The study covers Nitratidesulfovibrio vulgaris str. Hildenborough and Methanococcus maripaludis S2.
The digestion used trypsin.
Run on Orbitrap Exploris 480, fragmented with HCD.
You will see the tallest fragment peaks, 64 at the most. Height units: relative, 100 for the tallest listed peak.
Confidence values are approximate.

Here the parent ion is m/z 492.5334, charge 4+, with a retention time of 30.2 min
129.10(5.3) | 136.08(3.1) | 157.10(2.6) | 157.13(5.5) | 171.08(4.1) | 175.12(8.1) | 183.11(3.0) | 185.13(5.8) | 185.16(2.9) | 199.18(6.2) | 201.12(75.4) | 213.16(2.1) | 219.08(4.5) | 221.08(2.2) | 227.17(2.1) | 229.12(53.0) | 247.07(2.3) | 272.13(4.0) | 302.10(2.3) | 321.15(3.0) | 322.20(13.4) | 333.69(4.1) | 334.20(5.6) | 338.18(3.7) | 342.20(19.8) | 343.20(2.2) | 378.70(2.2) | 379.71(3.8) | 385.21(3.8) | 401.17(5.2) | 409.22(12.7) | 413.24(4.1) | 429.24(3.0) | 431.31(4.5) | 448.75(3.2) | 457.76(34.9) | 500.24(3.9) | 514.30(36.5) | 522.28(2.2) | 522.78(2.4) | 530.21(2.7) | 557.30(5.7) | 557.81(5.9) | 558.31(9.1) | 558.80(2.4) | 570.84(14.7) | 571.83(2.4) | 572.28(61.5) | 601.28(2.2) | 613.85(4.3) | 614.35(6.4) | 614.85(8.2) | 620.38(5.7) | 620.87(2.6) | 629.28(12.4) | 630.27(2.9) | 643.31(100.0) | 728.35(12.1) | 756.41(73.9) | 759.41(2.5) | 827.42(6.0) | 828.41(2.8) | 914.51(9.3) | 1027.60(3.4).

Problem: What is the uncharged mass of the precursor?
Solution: A neutral mass of 1966.104 Da follows from (m/z − 1.00728) × 4.

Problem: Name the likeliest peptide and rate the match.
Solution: VGDEVEVVILGVDPDKKR
Posterior probability: 0.90

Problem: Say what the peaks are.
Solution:
514.30 y9++
457.76 y8++
570.84 y10++
322.20 y5++
629.28 b6
728.35 b7
914.51 y8
175.12 y1
827.42 b8
620.38 y11++
129.10 a2
401.17 b4
431.31 y3
272.13 b3
500.24 b5
379.71 y6++
1027.60 y9
448.75 y8-H2O++
157.10 b2
343.20 y9+++
Probable co-eluting peptide: DLLAYAYR/2 at m/z 492.76, with b2 229.12, y2 338.18, b3 342.20, y3 409.22, b4 413.24, y4 572.28, y6 756.41